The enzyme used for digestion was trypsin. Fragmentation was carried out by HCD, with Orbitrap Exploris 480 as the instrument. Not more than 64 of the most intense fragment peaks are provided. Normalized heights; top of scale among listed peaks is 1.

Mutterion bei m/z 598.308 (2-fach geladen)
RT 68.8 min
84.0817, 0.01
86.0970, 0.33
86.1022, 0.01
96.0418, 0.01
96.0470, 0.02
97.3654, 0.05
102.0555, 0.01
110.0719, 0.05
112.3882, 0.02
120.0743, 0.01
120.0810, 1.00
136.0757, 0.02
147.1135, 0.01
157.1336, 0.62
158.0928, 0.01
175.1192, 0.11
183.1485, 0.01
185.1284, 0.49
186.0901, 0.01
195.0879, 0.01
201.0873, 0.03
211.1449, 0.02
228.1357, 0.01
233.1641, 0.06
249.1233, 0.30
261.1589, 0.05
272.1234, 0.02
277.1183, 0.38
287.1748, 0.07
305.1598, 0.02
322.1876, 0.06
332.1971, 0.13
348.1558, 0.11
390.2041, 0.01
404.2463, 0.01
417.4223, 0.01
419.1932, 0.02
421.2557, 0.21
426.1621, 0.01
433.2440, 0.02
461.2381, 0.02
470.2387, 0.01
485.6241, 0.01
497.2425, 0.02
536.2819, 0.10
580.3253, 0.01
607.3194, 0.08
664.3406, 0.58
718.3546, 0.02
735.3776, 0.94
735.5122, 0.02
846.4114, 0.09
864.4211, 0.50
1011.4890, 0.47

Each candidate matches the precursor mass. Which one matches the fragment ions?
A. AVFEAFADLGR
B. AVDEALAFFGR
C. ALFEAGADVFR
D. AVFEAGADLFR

C fits best.

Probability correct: 99%
Assigned peaks: imm(L/I) (86.0970), imm(E) (102.0555), imm(F) (120.0810), a2 (157.1336), y1-NH3 (158.0928), y1 (175.1192), b2 (185.1284), internal EA (201.0873), internal LF-CO (233.1641), internal FE-CO (249.1233), internal LF (261.1589), internal FE (277.1183), y2-NH3 (305.1598), y2 (322.1876), b3 (332.1971), internal FEA (348.1558), internal LFE (390.2041), y3 (421.2557), a4 (433.2440), b4 (461.2381), y9-H2O²⁺ (497.2425), y4 (536.2819), y5 (607.3194), y6 (664.3406), y7-NH3 (718.3546), y7 (735.3776), y8-H2O (846.4114), y8 (864.4211), y9 (1011.4890)